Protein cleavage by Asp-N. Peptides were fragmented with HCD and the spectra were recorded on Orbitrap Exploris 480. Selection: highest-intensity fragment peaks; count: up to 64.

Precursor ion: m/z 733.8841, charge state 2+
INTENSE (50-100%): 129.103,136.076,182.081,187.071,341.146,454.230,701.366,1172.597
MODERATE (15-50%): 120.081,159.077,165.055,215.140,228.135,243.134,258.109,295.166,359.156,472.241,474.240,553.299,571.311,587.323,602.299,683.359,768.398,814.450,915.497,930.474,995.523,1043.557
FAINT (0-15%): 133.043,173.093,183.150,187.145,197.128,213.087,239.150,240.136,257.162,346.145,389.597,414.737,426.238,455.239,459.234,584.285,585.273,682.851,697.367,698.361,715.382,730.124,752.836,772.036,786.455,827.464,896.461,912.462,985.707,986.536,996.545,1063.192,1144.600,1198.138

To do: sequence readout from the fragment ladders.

In neutral form, the 2+ precursor at m/z 733.8841 has a mass of 1465.754 Da.

y ladder, starting at 19.018 for water plus a proton, read from the C-terminus:
y1 182.081: +163.063 = Y
y2 295.166: +113.085 = L/I
y? 768.398: +473.232 = a gap, not read here
y? 896.461: +128.063 = Q
y? 995.523: +99.062 = V
MH+ exceeds the last y ion by 471.24, corresponding to a gap, not read here

b ladder, read from the N-terminal end, beginning with a proton (1.007):
b? 187.071: +186.064 = a mass that would fit W, or A + D, or E + G
b? 258.109: +71.038 = A
b? 359.156: +101.047 = T
b? 472.241: +113.085 = L/I
b? 571.311: +99.070 = V
b? 827.464: +256.153 = a mass that would fit K + Q
b? 930.474: +103.010 = C
b? 1043.557: +113.083 = L/I
b? 1172.597: +129.040 = E
Final b -> MH+ less water: 276.15 = a mass that would fit L/I + Y

Across the two ladders, b 827.464 to the complement of y 768.398: 128.09 = K

Partial sequence: (186.064 Da)ATLVQKCLELY. L stands for leucine or isoleucine, which have the same mass.

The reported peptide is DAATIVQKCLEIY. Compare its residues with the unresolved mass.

The gap of 186.064 is DA, calculated 186.064.
Calculated mass 1465.749 Da; observed 1465.754 Da.

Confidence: 99%
Matched peaks: 341.15 = b(4)-H2O, 187.07 = b(2), 1172.60 = b(11), 136.08 = immonium Y, 182.08 = y(1), 454.23 = b(5)-H2O, 930.47 = b(9), 258.11 = b(3), 359.16 = b(4), 1043.56 = b(10), 295.17 = y(2), 159.08 = a(2), 215.14 = internal TI, 474.24 = internal KCLE, 995.52 = y(8), 571.31 = b(6), 228.14 = internal VQ, 768.40 = y(6), 553.30 = b(6)-H2O, 472.24 = b(5), 243.13 = internal LE, 173.09 = internal AT, 187.15 = internal TI-CO, 346.15 = internal CLE, 912.46 = b(9)-H2O, 896.46 = y(7), 257.16 = internal QK, 1144.60 = a(11), 827.46 = b(8), 197.13 = internal TI-H2O